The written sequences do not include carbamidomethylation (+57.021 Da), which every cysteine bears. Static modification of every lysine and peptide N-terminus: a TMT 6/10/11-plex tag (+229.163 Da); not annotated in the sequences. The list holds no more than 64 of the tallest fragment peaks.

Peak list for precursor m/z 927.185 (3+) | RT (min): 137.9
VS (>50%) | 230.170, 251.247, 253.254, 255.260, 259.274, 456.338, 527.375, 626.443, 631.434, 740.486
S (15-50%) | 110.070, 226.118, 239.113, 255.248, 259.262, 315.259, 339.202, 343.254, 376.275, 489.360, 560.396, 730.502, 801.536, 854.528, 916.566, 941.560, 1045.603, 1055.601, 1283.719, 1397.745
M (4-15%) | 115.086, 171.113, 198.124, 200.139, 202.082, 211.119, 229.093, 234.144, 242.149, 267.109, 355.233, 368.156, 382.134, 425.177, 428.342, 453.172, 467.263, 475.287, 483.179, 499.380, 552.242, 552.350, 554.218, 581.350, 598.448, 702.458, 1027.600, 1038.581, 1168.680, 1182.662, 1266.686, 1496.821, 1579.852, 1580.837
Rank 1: LIAVNNSNLDNVTHEDAVAALK
Confidence: 99%
Modifications: only the fixed ones | Elemental formula: C115[13C]8H205N31[15N]2O39 | Theoretical neutral mass: 2778.5282 Da | Explained intensity: 66% | From protein: Disks large protein 1 (MGAL_10B041582, A0A8B6ENN7) | Location: 234-255 | Protein's organism: Mytilus galloprovincialis | Measured neutral mass: 2778.533 Da
Peak labels: {"110.07": "imm. H", "171.11": "internal-AV", "202.08": "internal-NS", "211.12": "internal-TH-CO", "229.09": "internal-NN", "230.17": "intact tag", "239.11": "internal-TH", "242.15": "internal-AVA", "267.11": "internal-HE", "315.26": "a1", "343.25": "b1", "355.23": "internal-VAAL", "368.16": "internal-THE", "376.28": "y1", "382.13": "internal-HED", "428.34": "a2", "453.17": "internal-HEDA", "456.34": "b2", "483.18": "internal-THED", "489.36": "y2", "499.38": "a3", "527.38": "b3", "560.40": "y3", "598.45": "a4", "626.44": "b4", "631.43": "y4", "730.50": "y5", "740.49": "b5", "801.54": "y6", "854.53": "b6", "916.57": "y7", "941.56": "b7", "1027.60": "y8-H2O", "1038.58": "b8-NH3", "1045.60": "y8", "1055.60": "b8", "1168.68": "b9", "1182.66": "y9", "1266.69": "b10-NH3", "1283.72": "b10", "1397.75": "b11", "1496.82": "b12", "1579.85": "b13-H2O", "1580.84": "b13-NH3"}

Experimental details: The specimen is from Mytilus galloprovincialis. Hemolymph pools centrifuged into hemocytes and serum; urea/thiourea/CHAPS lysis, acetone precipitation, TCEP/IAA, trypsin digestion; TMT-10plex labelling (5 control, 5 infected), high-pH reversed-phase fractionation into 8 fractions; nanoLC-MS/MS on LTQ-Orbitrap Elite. Experimental condition: run type: fraction series; material: hemocytes; tmt mix: 5 control and 5 Vibrio splendidus infected pools; fraction: high pH fraction 5. Protein digestion was performed with trypsin. Spectra from LTQ Orbitrap Elite.